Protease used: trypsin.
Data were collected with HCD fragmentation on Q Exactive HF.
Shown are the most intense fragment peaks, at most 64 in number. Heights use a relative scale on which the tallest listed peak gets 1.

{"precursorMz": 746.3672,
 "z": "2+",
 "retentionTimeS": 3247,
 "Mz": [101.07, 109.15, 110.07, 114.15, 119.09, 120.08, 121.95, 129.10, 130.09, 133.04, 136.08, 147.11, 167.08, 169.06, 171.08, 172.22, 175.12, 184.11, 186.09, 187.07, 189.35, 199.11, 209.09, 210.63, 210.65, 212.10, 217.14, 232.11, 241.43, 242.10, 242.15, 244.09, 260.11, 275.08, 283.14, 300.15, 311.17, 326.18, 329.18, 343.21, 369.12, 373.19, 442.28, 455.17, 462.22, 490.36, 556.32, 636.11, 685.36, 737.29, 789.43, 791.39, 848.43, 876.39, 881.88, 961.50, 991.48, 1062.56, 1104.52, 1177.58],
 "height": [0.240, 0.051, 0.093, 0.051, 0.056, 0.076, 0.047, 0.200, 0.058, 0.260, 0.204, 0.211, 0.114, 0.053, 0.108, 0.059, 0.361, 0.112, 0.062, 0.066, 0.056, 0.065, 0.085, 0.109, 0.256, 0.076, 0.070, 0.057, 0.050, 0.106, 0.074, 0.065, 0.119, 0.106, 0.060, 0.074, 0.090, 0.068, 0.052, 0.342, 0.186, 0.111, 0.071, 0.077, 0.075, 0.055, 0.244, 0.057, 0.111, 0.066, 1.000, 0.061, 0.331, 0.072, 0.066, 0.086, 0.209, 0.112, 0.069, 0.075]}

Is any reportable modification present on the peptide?
No.

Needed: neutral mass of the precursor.
With 1.00728 as the proton mass, (m/z − 1.00728) × 2 = 1490.720 Da.

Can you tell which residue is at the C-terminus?
R = arginine.

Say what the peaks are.
175.12 (y1 +R), 343.21 (y3 +PA), 442.28 (y4 +V), 789.43 (y7 +PYS), 991.48 (y9 +SD), 260.11 (b2 +QM), 373.19 (b3 +L), 326.18 (y3-NH3), 242.10 (b2-H2O), 101.07 (a1), 232.11 (a2), 311.17 (LQS-H2O internal), 329.18 (LQS internal), 136.08 (Imm-Y)

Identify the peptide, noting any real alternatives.
QMLQSDPYSVPAR
How sure: 99%
Close rivals: none

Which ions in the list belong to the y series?
y1, y3, y4, y7 and y9.

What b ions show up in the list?
b2 and b3.